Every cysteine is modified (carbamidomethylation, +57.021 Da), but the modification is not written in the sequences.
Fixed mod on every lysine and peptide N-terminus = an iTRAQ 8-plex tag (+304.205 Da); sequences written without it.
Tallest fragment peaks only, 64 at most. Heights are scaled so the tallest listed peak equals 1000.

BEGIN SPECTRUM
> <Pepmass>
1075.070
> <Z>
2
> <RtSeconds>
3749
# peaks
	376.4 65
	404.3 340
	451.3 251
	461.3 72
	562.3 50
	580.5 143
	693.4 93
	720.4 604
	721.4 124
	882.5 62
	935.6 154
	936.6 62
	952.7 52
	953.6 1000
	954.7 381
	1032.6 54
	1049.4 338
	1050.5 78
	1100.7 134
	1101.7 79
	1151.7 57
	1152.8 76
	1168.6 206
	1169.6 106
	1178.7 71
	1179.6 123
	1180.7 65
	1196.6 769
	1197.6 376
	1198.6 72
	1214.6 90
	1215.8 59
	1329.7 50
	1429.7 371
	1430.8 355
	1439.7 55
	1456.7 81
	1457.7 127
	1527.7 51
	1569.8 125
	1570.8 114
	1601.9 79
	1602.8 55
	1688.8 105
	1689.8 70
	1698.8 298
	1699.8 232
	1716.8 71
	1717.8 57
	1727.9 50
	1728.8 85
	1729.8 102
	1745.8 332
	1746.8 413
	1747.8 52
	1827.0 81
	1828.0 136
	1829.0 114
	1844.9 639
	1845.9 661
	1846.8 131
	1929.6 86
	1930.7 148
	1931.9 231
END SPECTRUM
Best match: VGSGDTNNFPYLEK
Confidence in the match: almost certain
Mods: only the fixed ones
Bond coverage: 10 of 13
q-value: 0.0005
Precursor neutral mass: 2148.125 Da
Residues the ladder does not order: G4-D5, T6-N7, P10-Y11
Matched peaks:
  376.4 a1
  404.3 b1
  451.3 y1
  461.3 b2
  562.3 y2-H2O
  580.5 y2
  693.4 y3
  720.4 b5
  721.4 b5 isotope
  935.6 b7 or y5-H2O
  953.6 y5
  954.7 y5 isotope
  1032.6 b8-NH3
  1049.4 b8
  1050.5 b8 isotope
  1100.7 y6
  1101.7 y6 isotope
  1168.6 a9
  1178.7 b9-H2O
  1179.6 b9-NH3
  1180.7 b9-NH3 isotope
  1196.6 b9
  1197.6 b9 isotope
  1214.6 y7
  1215.8 y7 isotope
  1429.7 y9
  1430.8 y9 isotope
  1439.7 b11-NH3
  1456.7 b11
  1527.7 y10-NH3
  1569.8 b12
  1570.8 b12 isotope
  1601.9 y11
  1602.8 y11 isotope
  1688.8 y12
  1689.8 y12 isotope
  1698.8 b13
  1699.8 b13 isotope
  1727.9 y13-H2O
  1728.8 y13-NH3
  1729.8 y13-NH3 isotope
  1745.8 y13
  1746.8 y13 isotope

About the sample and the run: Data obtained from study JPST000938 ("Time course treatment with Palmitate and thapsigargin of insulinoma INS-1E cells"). Derived from Rattus rattus. Sample conditions: material: INS-1E insulinoma cells; strain: INS-1E. The digest was prepared with trypsin. Measured on LTQ Orbitrap Velos (CID). Fragments were measured at unit resolution, so match them within 0.5 m/z.